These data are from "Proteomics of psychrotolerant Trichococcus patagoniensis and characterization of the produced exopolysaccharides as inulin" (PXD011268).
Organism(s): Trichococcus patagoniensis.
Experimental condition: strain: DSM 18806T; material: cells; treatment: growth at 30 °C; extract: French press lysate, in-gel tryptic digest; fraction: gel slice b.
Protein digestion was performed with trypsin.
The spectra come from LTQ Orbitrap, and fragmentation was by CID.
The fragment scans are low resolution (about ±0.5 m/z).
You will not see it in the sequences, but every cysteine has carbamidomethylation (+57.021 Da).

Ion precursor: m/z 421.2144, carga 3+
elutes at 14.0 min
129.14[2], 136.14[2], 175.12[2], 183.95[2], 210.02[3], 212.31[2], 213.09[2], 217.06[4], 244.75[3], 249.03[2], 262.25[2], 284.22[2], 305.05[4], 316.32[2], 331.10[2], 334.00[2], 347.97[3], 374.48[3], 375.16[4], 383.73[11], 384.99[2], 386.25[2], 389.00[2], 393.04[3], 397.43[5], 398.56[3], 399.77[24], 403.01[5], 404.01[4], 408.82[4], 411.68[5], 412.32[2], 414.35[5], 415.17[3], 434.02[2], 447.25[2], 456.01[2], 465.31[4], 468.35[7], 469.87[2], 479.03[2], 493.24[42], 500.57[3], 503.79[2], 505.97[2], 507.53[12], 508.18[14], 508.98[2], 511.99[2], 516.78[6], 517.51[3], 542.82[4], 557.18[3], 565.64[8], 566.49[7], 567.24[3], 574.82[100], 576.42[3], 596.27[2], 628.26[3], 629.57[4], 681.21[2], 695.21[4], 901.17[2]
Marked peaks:
284.22: y5++
305.05: y3+
383.73: y9+++
493.24: y8++
508.18: b8++
567.24: y5+
574.82: y9++
695.21: b5+
Likeliest peptide: IYRDM(+15.99)VYGTK
Match probability: 99%
Molecular formula: C56H88N14O17S | Mass error: +3.3 ppm | Matched intensity: 47% | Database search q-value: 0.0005 | Protein match: trans-2-enoyl-CoA reductase (NAD(+)) (C8U37_11826, A0A2T5IEH6) | Location: 313-322 | Organism: Trichococcus patagoniensis | Measured neutral mass: 1260.621 Da | Order taken from the database: R3-M5, V6-Y7, T9-K10